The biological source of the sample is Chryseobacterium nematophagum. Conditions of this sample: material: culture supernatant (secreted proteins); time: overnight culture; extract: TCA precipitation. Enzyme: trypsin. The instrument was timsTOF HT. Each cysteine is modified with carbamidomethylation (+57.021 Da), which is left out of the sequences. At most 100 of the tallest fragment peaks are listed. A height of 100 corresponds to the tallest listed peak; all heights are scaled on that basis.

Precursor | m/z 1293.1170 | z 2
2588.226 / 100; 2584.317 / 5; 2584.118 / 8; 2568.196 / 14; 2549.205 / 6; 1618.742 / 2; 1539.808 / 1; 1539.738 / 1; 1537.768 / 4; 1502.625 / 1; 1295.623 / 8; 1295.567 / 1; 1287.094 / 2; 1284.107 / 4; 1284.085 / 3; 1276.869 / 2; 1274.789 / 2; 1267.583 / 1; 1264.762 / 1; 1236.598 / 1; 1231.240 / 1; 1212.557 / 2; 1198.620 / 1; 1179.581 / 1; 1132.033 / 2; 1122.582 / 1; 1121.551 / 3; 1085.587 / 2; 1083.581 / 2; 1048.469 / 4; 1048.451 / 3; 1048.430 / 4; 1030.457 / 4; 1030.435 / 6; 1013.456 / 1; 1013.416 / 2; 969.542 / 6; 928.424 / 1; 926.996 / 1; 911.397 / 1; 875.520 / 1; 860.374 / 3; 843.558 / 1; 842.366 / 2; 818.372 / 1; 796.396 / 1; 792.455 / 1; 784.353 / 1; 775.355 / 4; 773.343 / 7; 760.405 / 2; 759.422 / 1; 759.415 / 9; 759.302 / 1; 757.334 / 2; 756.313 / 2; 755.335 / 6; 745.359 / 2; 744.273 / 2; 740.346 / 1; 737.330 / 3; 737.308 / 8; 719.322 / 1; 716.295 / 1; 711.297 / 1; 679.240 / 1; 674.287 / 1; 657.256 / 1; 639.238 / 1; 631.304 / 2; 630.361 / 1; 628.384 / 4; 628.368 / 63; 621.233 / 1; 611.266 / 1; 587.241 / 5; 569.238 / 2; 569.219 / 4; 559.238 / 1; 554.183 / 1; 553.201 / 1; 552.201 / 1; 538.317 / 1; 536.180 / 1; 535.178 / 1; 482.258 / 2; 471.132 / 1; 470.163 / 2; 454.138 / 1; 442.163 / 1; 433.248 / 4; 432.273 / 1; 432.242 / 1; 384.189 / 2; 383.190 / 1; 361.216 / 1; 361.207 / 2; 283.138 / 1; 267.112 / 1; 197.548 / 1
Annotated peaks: {"361.207": "y3", "432.242": "y4", "628.368": "y6", "759.415": "y7", "969.542": "y9", "1083.581": "y10", "1198.620": "y11", "1537.768": "y14", "1121.551": "y22++", "587.241": "b6", "773.343": "b8", "860.374": "b9", "1048.451": "b11", "1502.625": "b15", "470.163": "b5-H2O", "569.238": "b6-H2O", "657.256": "b7-NH3", "755.335": "b8-H2O", "756.313": "b8-NH3", "842.366": "b9-H2O", "1030.435": "b11-H2O", "1284.107": "p-H2O++", "383.190": "internal PVAD", "482.258": "internal PVADV"}
Proposed peptides:
1) NNDGSVSVSSTPNQDNPLMPVADVK (confident)
Molecular formula: C106H173N31O42S | Calculated monoisotopic mass: 2584.2075 Da | Mass error: +4.6 ppm | Share of listed intensity explained: 35% | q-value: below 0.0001 | Stretches of unproven order: N1-D3, G4-V6, S7-V8, S10-T11, P12-Q14, P17-L18, P20-V21, D23-K25